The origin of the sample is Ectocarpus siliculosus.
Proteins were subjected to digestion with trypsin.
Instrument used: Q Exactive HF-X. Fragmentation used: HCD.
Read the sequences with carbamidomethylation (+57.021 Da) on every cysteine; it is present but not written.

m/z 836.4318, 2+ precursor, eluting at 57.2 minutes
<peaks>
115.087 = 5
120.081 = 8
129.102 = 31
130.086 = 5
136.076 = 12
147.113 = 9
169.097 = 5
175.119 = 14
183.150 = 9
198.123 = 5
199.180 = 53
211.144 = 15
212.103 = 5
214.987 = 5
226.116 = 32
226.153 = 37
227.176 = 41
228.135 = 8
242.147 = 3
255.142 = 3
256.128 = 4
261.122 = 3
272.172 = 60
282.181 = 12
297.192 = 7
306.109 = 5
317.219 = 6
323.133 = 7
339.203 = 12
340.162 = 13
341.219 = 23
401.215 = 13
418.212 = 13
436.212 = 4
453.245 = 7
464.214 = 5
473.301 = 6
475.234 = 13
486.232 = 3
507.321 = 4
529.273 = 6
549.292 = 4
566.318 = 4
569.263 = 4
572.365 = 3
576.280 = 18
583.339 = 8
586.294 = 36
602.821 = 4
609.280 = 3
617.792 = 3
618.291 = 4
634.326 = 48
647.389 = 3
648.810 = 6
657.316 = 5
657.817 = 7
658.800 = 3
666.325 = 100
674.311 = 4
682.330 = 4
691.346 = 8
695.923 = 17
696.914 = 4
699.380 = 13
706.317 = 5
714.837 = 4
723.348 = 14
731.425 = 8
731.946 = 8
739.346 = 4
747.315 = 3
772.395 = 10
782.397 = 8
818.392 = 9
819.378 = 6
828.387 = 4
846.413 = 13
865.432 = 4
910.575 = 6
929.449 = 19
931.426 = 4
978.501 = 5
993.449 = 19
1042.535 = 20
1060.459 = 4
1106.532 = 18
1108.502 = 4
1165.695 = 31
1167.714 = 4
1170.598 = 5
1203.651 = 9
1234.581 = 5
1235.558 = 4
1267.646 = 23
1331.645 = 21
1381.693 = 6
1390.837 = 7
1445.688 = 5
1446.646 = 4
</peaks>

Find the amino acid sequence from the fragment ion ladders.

At charge 2+, a precursor m/z of 836.4318 gives a neutral mass of 1670.849 Da.

y series, C-terminal end first, starting from the mass of water plus a proton (19.018):
y1 175.119: +156.101 = R
y2 272.172: +97.053 = P
y3 401.215: +129.043 = E
y4 529.273: +128.058 = Q
y5 586.294: +57.021 = G
y6 699.380: +113.086 = L/I
y7 846.413: +147.033 = M(+15.99)
y8 993.449: +147.036 = M(+15.99)
y9 1106.532: +113.083 = L/I
y10 1234.581: +128.049 = Q
y11 1331.645: +97.064 = P
y12 1445.688: +114.043 = N
Difference between MH+ and the last y ion: 226.17 = tentatively L/I + L/I

The b-ion series, read from the N-terminus, with a start of 1.007 (one proton):
b2 227.176: +226.169 = tentatively L/I + L/I
b3 341.219: +114.043 = N

Partial sequence: (226.169 Da)NPQLM[Oxidation]M[Oxidation]LGQEPR. Each L may be isoleucine.

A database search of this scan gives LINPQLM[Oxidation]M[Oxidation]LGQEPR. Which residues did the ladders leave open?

The gap of 226.169 is LI, calculated 226.168.
Its calculated mass is 1670.848 Da, and the precursor gives 1670.849.

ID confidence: confident
Assignments: 175.119 = y1 | 272.172 = y2 | 401.215 = y3 | 529.273 = y4 | 586.294 = y5 | 699.380 = y6 | 846.413 = y7 | 993.449 = y8 | 1106.532 = y9 | 1234.581 = y10 | 1331.645 = y11 | 666.325 = y11++ | 1445.688 = y12 | 723.348 = y12++ | 227.176 = b2 | 341.219 = b3 | 255.142 = y2-NH3 | 569.263 = y5-NH3 | 929.449 = y8-CH4SO | 1042.535 = y9-CH4SO | 1170.598 = y10-CH4SO | 609.280 = y10-NH3++ | 1267.646 = y11-CH4SO | 634.326 = y11-CH4SO++ | 657.316 = y11-H2O++ | 657.817 = y11-NH3++ | 1381.693 = y12-CH4SO | 691.346 = y12-CH4SO++ | 714.837 = y12-NH3++ | 199.180 = a2 | 212.103 = int NP | 228.135 = int IN | 339.203 = int PQL | 340.162 = int NPQ | 453.245 = int INPQ